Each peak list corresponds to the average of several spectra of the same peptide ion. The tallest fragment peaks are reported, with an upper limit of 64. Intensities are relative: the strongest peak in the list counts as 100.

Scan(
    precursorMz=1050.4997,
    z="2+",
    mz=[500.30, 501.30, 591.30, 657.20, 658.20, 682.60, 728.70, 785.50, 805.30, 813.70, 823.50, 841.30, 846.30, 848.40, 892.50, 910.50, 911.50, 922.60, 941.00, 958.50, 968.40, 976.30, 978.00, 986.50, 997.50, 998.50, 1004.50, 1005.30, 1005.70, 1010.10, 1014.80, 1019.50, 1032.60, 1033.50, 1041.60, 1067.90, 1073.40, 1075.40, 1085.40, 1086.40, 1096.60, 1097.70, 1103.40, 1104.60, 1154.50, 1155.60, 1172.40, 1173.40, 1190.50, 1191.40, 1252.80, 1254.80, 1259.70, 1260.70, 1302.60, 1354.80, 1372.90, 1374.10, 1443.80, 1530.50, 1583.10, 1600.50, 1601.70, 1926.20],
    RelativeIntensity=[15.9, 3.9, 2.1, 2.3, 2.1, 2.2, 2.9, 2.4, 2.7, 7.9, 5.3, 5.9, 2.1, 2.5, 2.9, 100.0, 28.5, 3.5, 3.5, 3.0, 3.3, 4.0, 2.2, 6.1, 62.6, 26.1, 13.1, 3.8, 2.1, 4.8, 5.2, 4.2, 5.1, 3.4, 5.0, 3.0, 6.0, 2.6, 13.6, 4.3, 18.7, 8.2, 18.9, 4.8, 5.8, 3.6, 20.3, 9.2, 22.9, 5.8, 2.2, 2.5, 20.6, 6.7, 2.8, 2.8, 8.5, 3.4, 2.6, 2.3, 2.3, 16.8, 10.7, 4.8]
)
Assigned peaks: y4 = 500.30, y4 isotope = 501.30, b6 = 657.20, b8-18 = 823.50, b8 = 841.30, y8-18 = 892.50, y8 = 910.50, y8 isotope = 911.50, b9-18 = 986.50, y9 = 997.50, y9 isotope = 998.50, b9 = 1004.50, p-18(2+) = 1041.60, b10-18 = 1085.40, b10-18 isotope = 1086.40, y10 = 1096.60, y10 isotope = 1097.70, b10 = 1103.40, b10 isotope = 1104.60, b11-18 = 1172.40, b11-18 isotope = 1173.40, b11 = 1190.50, b11 isotope = 1191.40, y11 = 1259.70, y11 isotope = 1260.70, y12-18 = 1354.80, y12 = 1372.90, y12 isotope = 1374.10, y13 = 1443.80, b15 = 1600.50, b15 isotope = 1601.70
Top hit: YSDFGSALYVSPPTDPEVR
How sure: high
Other possibilities: none found
Theoretical neutral mass: 2098.9848 Da
Explained intensity: 81%
Bond coverage: 7 of 18
Protein match: MAP kinase kinase kinase wis4 (wis4, O14299)
Protein positions: 1177-1195

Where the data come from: Taxonomy: Schizosaccharomyces pombe. Spectra were acquired by CID fragmentation. Low-resolution MS/MS; allow 0.5 m/z on fragment masses.